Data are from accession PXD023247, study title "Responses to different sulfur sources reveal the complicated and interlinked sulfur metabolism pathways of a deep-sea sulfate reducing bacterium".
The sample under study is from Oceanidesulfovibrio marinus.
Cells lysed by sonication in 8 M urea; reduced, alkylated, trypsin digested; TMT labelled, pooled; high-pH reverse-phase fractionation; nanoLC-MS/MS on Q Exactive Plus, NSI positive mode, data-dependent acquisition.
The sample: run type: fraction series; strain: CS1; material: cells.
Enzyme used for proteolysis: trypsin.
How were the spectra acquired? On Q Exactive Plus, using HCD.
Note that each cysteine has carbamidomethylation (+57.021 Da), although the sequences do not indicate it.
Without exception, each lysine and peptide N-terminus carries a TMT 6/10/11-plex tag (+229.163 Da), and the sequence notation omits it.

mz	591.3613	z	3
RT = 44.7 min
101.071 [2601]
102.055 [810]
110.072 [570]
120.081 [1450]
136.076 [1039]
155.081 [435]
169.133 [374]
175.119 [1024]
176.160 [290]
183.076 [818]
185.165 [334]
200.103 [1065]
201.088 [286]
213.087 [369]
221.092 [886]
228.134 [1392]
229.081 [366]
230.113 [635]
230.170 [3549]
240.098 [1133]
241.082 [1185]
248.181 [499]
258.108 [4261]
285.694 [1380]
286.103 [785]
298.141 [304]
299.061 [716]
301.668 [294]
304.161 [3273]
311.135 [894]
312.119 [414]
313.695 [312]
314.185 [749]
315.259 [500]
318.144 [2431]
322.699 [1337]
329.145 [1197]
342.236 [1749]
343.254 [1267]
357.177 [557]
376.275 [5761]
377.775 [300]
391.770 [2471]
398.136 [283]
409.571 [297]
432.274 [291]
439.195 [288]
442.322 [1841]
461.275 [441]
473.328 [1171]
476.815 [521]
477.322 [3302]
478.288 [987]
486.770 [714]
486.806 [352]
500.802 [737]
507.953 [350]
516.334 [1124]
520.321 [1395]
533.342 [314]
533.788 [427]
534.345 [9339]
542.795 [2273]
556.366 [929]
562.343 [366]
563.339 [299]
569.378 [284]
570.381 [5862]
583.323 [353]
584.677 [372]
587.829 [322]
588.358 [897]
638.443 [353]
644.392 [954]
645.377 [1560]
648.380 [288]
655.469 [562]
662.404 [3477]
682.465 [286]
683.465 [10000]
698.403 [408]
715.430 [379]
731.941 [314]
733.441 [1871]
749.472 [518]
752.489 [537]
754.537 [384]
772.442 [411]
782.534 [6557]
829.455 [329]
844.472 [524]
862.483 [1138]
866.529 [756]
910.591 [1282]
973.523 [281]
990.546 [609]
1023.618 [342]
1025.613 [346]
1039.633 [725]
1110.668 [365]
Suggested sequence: IVQLVQEAQGTK (prob. 0.99)
Modifications: only the fixed ones
Theoretical neutral mass: 1771.0609 Da
Error: +0.6 ppm
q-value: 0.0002
Neutral mass: 1771.062 Da
Peaks accounted for:
m/z 683.465: b4
m/z 534.345: y3
m/z 782.534: b5
m/z 570.381: b3
m/z 376.275: y1
m/z 258.108: internal-QE
m/z 230.170: cleaved tag
m/z 662.404: y4
m/z 477.322: y2
m/z 101.071: immonium Q
m/z 733.441: y5
m/z 442.322: b2
m/z 645.377: y4-NH3
m/z 228.134: internal-VQ
m/z 322.699: y4-H2O 2+
m/z 910.591: b6
m/z 343.254: b1
m/z 329.145: internal-QEA
m/z 862.483: y6
m/z 240.098: internal-QE-H2O
m/z 516.334: y3-H2O
m/z 200.103: internal-AQ
m/z 644.392: y4-H2O
m/z 311.135: internal-QEA-H2O
m/z 183.076: internal-EA-H2O
m/z 102.055: immonium E
m/z 1039.633: b7
m/z 486.770: y7-H2O 2+
m/z 230.113: internal-QE-CO
m/z 990.546: y7
m/z 655.469: a4
m/z 357.177: internal-VQE
m/z 844.472: y6-H2O
m/z 315.259: a1
m/z 754.537: a5
m/z 715.430: y5-H2O
m/z 1110.668: b8
m/z 201.088: internal-EA
m/z 973.523: y7-NH3